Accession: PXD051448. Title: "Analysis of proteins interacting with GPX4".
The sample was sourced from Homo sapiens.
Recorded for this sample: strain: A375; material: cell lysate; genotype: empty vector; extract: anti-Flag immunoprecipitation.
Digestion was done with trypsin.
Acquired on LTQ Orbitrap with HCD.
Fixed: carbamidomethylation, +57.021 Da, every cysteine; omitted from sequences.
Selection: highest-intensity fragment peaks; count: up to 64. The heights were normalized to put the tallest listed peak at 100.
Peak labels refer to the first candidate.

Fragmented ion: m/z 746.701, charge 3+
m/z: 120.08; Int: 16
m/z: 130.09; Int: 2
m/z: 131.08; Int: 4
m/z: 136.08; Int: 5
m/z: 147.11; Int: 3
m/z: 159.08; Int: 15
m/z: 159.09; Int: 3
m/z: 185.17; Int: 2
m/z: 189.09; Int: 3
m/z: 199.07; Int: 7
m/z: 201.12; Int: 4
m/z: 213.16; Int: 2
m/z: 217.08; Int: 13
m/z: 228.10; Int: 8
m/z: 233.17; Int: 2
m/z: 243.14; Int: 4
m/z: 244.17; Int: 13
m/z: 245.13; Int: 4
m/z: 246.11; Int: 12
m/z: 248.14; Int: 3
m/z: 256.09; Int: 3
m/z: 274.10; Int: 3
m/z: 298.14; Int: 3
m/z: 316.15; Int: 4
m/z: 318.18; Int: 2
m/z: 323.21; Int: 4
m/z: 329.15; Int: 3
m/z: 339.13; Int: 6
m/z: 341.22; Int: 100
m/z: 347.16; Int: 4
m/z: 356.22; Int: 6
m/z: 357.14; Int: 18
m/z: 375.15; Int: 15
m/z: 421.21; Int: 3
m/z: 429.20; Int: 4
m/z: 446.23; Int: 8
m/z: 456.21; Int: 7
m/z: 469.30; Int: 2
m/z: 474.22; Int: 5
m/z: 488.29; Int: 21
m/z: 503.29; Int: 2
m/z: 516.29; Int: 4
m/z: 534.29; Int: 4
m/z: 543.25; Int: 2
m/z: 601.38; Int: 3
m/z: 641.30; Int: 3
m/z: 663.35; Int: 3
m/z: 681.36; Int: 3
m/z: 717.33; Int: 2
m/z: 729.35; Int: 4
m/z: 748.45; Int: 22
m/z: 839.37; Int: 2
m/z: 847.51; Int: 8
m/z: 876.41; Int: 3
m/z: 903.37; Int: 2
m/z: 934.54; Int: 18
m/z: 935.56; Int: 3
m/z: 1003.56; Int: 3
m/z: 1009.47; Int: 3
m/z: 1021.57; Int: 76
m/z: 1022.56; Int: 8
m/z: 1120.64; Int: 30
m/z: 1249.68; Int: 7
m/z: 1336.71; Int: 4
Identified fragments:
641.30  y5
903.37  y7 +M[Oxidation]D
717.33  y13(2+)
839.37  y7-CH4SO
1009.47  y9-CH4SO
248.14  a2
120.08  immonium F
Peptide matches:
1) QFGFIVLTTSAGIM[Oxidation]DHEEAR | 0.25
Precursor neutral mass: 2237.081 Da